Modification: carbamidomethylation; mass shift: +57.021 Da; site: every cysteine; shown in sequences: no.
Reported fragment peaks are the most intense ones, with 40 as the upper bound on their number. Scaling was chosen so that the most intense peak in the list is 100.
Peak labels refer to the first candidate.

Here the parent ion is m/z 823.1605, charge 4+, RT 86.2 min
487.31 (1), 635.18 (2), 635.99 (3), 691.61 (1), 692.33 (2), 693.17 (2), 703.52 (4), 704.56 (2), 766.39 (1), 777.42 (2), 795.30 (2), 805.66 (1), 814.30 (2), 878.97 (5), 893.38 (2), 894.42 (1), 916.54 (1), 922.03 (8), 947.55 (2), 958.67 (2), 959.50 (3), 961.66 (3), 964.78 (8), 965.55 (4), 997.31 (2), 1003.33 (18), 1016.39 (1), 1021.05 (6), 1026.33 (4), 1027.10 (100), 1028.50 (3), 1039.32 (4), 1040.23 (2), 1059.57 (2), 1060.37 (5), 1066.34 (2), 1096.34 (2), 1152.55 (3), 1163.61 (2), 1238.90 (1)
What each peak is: 703.52 = y7, 1163.61 = y11, 693.17 = y20 3+, 1059.57 = y30 3+, 704.56 = y7 iso1
Proposed peptides:
  IVADEETNDLLGVHMVGPHVTDMISEAGLAR: fairly confident, 90%
Modified residues: none
Chemical formula: C140H229N39O48S2
Theoretical neutral mass: 3288.6119 Da
Protein: Dihydrolipoyl dehydrogenase (HNR31_000138, A0A7W0BYF8)
Position in protein: 406-436
Neutral mass: 3288.613 Da
Stretches of unproven order: V2-L11, G12-V20, T21-I24, S25-R31

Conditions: Species of origin: Thermaerobacillus caldiproteolyticus. Conditions of this sample: strain: 1A02591; material: culture supernatant (secretome); medium: casein medium (0.3% casein, 0.2% yeast extract, artificial seawater, pH 7.5); time: 12 h growth at 55°C; extract: TCA/acetone precipitated proteins, trypsin digest; genome: JAEILW000000000. The protease used was trypsin. The instrument in this experiment was LTQ Orbitrap Elite; ions were fragmented by CID. Fragments were measured at unit resolution, so match them within 0.5 m/z.